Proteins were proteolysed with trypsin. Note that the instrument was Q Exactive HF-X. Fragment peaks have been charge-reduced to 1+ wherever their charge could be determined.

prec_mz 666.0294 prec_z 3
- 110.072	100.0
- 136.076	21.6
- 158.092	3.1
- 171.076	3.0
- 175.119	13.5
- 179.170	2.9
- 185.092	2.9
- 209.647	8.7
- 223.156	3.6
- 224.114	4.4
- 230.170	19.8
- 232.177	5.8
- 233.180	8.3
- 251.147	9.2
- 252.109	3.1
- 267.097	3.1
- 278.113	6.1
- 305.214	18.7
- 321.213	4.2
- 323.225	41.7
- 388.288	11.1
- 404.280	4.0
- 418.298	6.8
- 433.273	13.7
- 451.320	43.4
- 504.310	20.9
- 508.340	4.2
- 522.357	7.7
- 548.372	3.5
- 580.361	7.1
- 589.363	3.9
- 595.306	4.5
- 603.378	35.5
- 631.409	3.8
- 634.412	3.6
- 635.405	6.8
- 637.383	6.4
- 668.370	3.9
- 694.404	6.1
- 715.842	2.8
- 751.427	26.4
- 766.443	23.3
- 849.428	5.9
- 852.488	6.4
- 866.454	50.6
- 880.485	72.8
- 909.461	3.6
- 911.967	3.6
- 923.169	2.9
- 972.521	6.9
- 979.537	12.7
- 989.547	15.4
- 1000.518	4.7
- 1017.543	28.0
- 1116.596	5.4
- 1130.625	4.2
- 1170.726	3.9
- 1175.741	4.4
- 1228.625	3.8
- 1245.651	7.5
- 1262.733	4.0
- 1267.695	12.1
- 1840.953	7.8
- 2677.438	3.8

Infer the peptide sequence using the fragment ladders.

Neutral precursor mass: 1995.066 Da, from m/z 666.0294 at charge 3+.

For the y series, read from the C-terminus and start from water plus a proton (19.018):
y1 451.320: +432.302 = K(+304.21)
y2 580.361: +129.041 = E
y3 694.404: +114.043 = N
y4 751.427: +57.023 = G
y5 866.454: +115.027 = perhaps D
y6 979.537: +113.083 = L/I
y7 1116.596: +137.059 = H
From the last y ion to the intact peptide (MH+): 879.48 = a gap (residues unknown)

The b-ion series, read from the N-terminus, with a start of 1.007 (one proton):
b1 433.273: +432.266 = Q with the terminal +304.21
b2 504.310: +71.037 = A
b3 603.378: +99.068 = V
b4 766.443: +163.065 = Y
b5 880.485: +114.042 = N
b6 1017.543: +137.058 = H
b7 1130.625: +113.082 = L/I
b8 1245.651: +115.026 = perhaps D

Together the steps give (+304.21)-QAVYNHL{115.026}GNEK(+304.21), with each open stretch written as its mass. Each L may be isoleucine.

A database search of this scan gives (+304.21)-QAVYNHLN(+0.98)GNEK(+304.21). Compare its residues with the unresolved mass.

Gap 115.026 -> N(+0.98) (115.027)
Total: 1995.067 Da calculated, 1995.066 Da from the precursor.

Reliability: secure
Assigned peaks: {"451.320": "y1", "580.361": "y2", "694.404": "y3", "751.427": "y4", "866.454": "y5", "979.537": "y6", "1116.596": "y7", "433.273": "b1", "504.310": "b2", "603.378": "b3", "766.443": "b4", "880.485": "b5", "1017.543": "b6", "1130.625": "b7", "1245.651": "b8", "849.428": "y5-NH3", "1000.518": "b6-NH3", "1228.625": "b8-NH3", "852.488": "a5", "989.547": "a6", "224.114": "internal NH-CO", "252.109": "internal NH", "278.113": "internal YN", "110.072": "imm H", "136.076": "imm Y", "305.214": "whole tag"}